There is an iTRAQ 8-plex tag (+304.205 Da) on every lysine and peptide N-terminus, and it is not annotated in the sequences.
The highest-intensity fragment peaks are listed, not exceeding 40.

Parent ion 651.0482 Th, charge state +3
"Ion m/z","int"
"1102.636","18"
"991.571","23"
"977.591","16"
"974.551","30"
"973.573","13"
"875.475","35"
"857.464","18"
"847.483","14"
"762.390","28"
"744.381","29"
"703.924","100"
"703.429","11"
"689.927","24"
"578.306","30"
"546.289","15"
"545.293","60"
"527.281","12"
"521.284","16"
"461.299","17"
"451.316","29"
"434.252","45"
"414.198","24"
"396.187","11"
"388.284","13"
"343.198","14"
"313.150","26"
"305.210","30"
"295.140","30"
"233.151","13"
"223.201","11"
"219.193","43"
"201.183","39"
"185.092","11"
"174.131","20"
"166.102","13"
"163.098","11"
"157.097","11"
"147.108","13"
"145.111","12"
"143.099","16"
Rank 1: ESGPSLVKPSQTL, 99%
Modified residues: only the fixed ones
Matched intensity: 63%
Precursor neutral mass: 1950.123 Da
Order taken from the database: P4-S5, P9-Q11, T12-L13
Assigned peaks: 233.151 [y2], 545.293 [y5], 977.591 [y6], 434.252 [b1], 521.284 [b2], 578.306 [b3], 762.390 [b5], 875.475 [b6], 974.551 [b7], 703.924 [b8 2+], 343.198 [y3-H2O], 527.281 [y5-H2O], 744.381 [b5-H2O], 857.464 [b6-H2O], 847.483 [a6], 157.097 [internal-PS-CO], 185.092 [internal-PS], 295.140 [internal-PSQ-H2O], 313.150 [internal-PSQ], 414.198 [internal-PSQT], 305.210 [cleaved tag]

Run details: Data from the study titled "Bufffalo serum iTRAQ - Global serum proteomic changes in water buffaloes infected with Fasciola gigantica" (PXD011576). Organism of origin: Bos taurus. Serum depleted of abundant proteins (ProteoMiner), trypsin digested, iTRAQ 8-plex labelled, pooled, high-pH reversed-phase fractionated; nanoLC C18 on Orbitrap Fusion Lumos, positive DDA. Sample conditions: material: serum; extract: abundant protein depletion (ProteoMiner), tryptic peptides. Digestion was done with trypsin. The fragments were produced by HCD.